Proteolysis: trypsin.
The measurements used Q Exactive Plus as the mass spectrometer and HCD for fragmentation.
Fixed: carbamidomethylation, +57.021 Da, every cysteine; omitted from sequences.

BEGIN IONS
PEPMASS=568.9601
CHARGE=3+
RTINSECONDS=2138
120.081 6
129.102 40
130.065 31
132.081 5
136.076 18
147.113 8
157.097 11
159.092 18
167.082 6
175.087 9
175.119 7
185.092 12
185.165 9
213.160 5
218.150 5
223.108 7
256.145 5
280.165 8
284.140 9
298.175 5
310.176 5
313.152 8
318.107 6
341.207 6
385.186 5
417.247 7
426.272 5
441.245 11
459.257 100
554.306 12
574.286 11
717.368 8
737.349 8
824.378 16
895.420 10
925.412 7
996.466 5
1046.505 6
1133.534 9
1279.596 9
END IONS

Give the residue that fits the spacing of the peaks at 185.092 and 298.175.
The spacing of 113.083 matches leucine or isoleucine (L/I), whose residue mass is 113.084.

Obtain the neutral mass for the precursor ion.
1703.858 Da, which is the difference m/z − 1.00728 multiplied by 3.

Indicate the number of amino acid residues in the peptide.
Length: 16 residues.

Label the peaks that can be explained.
- y1 +K, 147.11
- y2 +A, 218.15
- y5 +PGS, 459.26
- y6 +D, 574.29
- y7 +Y, 737.35
- y8 +S, 824.38
- y9 +A, 895.42
- y10 +T, 996.47
- y12 +PW, 1279.60
- b2 +PS, 185.09
- b3 +L, 298.18
- b4 +K, 426.27
- b8++, 441.25
- y1-H2O, 129.10
- b2-H2O, 167.08
- b3-H2O, 280.17
- a2, 157.10
- internal PW-CO, 256.15
- internal PW, 284.14
- internal PGSA, 313.15
- internal PWT, 385.19
- immonium Y, 136.08
- immonium W, 159.09

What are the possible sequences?
1) PSLKPWTASYDPGSAK: 99%

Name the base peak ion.
m/z 459.257 represents y5, namely the last 5 residues (PGSAK), charge 1+.

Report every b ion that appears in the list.
b2, b3, b4 and b8.